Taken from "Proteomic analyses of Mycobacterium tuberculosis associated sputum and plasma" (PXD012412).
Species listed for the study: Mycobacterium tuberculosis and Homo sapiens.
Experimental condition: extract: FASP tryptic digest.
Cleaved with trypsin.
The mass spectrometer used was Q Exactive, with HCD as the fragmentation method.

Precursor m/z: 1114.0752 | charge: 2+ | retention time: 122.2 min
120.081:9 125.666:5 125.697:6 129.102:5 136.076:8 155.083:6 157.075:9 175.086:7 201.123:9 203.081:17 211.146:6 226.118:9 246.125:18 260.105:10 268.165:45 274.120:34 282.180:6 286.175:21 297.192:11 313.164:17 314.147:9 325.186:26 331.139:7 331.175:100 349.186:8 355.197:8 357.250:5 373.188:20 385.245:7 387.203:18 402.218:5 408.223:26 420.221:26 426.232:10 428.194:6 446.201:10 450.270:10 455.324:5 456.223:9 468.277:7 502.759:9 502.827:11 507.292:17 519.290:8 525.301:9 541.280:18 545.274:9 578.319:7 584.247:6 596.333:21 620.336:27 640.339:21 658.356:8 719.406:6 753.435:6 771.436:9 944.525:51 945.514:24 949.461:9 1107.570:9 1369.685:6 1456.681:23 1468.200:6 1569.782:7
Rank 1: ATLVC[+57.0215]LISDFYPGAVTVAW[+15.9949]K, fair, 75%
Precursor neutral mass: 2226.136 Da
Fragment matches:
| m/z | ion |
|---|---|
| 349.186 | y2 |
| 420.221 | y3 |
| 519.290 | y4 |
| 620.336 | y5 |
| 719.406 | y6 |
| 944.525 | y9 |
| 1107.570 | y10 |
| 1369.685 | y12 |
| 1569.782 | y14 |
| 286.175 | b3 |
| 385.245 | b4 |
| 545.274 | b5 |
| 658.356 | b6 |
| 771.436 | b7 |
| 129.102 | y1-H2O |
| 331.175 | y2-H2O |
| 155.083 | b2-H2O |
| 268.165 | b3-H2O |
| 640.339 | b6-H2O |
| 753.435 | b7-H2O |
| 357.250 | a4 |
| 226.118 | internal PGA |
| 325.186 | internal PGAV |
| 373.188 | internal LVC[+57.0215] |
| 387.203 | internal C[+57.0215]LI |
| 426.232 | internal PGAVT |
| 525.301 | internal PGAVTV |
| 120.081 | immonium F |
| 136.076 | immonium Y |